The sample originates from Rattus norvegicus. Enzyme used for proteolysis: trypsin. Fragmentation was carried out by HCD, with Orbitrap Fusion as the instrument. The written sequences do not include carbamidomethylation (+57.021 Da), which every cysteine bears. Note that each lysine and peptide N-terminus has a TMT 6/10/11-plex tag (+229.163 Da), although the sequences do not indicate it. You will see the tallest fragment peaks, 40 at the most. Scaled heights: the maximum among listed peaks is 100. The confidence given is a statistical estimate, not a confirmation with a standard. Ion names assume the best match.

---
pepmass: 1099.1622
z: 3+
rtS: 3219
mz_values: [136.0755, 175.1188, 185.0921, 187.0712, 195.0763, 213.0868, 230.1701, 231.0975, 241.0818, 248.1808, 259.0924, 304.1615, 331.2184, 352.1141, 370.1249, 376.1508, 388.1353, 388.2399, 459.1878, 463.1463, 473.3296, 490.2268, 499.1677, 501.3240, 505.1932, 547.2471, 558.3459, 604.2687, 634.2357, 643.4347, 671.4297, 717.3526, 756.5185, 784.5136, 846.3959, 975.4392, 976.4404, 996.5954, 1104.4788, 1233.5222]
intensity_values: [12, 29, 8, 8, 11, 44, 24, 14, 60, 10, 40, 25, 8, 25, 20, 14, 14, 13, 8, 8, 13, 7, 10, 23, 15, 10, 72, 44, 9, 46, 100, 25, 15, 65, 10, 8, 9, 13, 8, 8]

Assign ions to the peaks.
175.1188 y1; 304.1615 y2; 490.2268 y4; 547.2471 y5; 604.2687 y6; 717.3526 y7; 846.3959 y8; 975.4392 y9; 1104.4788 y10; 1233.5222 y11; 331.2184 b1; 388.2399 b2; 501.3240 b3; 558.3459 b4; 671.4297 b5; 784.5136 b6; 996.5954 b8; 473.3296 a3; 643.4347 a5; 756.5185 a6; 185.0921 internal-PD-CO; 187.0712 internal-GE; 213.0868 internal-PD; 231.0975 internal-EE-CO; 241.0818 internal-EE-H2O; 259.0924 internal-EE; 370.1249 internal-EEE-H2O; 376.1508 internal-PDY; 388.1353 internal-EEE; 505.1932 internal-PDYE; 634.2357 internal-PDYEE; 136.0755 Imm-Y; 230.1701 whole tag; 976.4404 y9 isotope

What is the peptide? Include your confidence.
1) TGLGLLPDYEEEEEEEEEEELGGGEER (0.99)

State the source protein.
Zinc finger protein 830 (Znf830, Q3MHS2), residues 149 to 175.